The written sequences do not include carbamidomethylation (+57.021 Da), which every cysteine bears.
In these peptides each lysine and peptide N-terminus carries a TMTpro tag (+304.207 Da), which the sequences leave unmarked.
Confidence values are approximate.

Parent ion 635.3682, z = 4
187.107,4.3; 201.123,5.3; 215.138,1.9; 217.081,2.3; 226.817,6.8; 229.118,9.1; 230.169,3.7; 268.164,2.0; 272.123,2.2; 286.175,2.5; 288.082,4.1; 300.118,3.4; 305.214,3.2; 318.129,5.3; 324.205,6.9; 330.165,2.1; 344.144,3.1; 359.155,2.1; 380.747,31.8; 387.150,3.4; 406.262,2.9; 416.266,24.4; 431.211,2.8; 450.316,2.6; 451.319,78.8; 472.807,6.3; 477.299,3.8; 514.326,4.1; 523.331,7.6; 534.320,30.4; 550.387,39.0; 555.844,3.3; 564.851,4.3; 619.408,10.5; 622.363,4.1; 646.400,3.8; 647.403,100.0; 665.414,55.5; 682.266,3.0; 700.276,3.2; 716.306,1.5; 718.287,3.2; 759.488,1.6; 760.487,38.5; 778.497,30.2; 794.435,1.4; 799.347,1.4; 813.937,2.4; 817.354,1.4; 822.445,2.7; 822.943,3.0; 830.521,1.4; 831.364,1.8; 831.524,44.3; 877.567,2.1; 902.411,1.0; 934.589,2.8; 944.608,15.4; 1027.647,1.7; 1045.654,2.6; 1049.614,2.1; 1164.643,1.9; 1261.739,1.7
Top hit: TAGIIALTTDLDDGVIDVK
Probability correct: 99%
Elemental formula: C100[13C]14H194N22[15N]4O37
Precursor mass error: -0.5 ppm
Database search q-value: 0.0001
Protein: DNA gyrase subunit A (gyrA, Q6MRR7)
Position in protein: 635-653
Taxon: Bdellovibrio bacteriovorus
Order not fixed by the main ion series: T9-D10
Peak assignments: {"y1": 451.319, "y2": 550.387, "y3": 665.414, "y4": 778.497, "y5": 877.567, "y6": 934.589, "y7": 1049.614, "y8": 1164.643, "b1": 406.262, "b2": 477.299, "b3": 534.320, "b4": 647.403, "b5": 760.487, "b6": 831.524, "b7": 944.608, "b8": 1045.654, "b10": 1261.739, "y3-H2O++": 324.205, "y4-H2O++": 380.747, "b8-H2O": 1027.647, "a4": 619.408, "int. DL-CO": 201.123, "int. LT": 215.138, "int. TD": 217.081, "int. DL": 229.118, "int. ALT-H2O": 268.164, "int. DGV": 272.123, "int. ALT": 286.175, "int. DDG": 288.082, "int. TTD-H2O": 300.118, "int. TTD": 318.129, "int. TDL": 330.165, "int. DLD": 344.144, "int. DDGV": 387.150, "int. LTTD": 431.211, "intact tag": 305.214}

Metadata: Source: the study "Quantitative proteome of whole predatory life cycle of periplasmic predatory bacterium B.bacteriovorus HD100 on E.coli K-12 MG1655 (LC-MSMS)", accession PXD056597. Sample species: Bdellovibrio bacteriovorus HD100. The sample: strain: HD100 and K-12 MG1655; material: cell pellet; genotype: wild type; medium: Ca/HEPES buffer. Proteins were subjected to digestion with trypsin. For these measurements the instrument was Orbitrap Fusion Lumos.